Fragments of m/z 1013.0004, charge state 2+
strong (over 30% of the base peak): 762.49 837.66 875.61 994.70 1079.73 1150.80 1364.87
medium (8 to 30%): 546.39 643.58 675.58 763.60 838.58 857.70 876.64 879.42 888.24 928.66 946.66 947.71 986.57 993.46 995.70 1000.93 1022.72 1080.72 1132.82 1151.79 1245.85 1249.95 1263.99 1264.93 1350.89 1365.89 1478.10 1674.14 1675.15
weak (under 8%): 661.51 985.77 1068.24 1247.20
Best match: SYTPVIDVAGFLSEGQEGR (high, 99%)
Elemental formula: C89H137N23O31
Precursor error: +0.6 ppm
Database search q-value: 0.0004
Observed mass: 2023.986 Da
Residues the ladder does not order: S1-Y2, P4-V5, F11-L12, G15-R19
What each peak is:
mz,ion
546.39,y5
643.58,b6-H2O
661.51,b6
675.58,y6
762.49,y7
763.60,y7 13C
837.66,y16(2+)
857.70,b8-H2O or y8-H2O
875.61,y8 or b8
888.24,y17(2+)
928.66,b9-H2O
946.66,b9
947.71,b9 13C
985.77,b10-H2O
1022.72,y9
1079.73,y10
1080.72,y10 13C
1132.82,b11-H2O
1150.80,y11
1151.79,y11 13C
1245.85,b12-H2O
1249.95,y12
1263.99,b12
1264.93,b12 13C
1350.89,b13
1364.87,y13
1365.89,y13 13C
1478.10,y14
1674.14,y16
1675.15,y16 13C

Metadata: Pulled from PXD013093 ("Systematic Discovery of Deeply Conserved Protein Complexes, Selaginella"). The sample derives from Selaginella moellendorffii. The sample: run type: fraction series; material: green tissue; extract: native protein extract, size exclusion chromatography; fraction: SEC fraction 33. Enzyme: trypsin. Spectra from Orbitrap Fusion Lumos. Expect fragment mass errors of up to 0.5 m/z.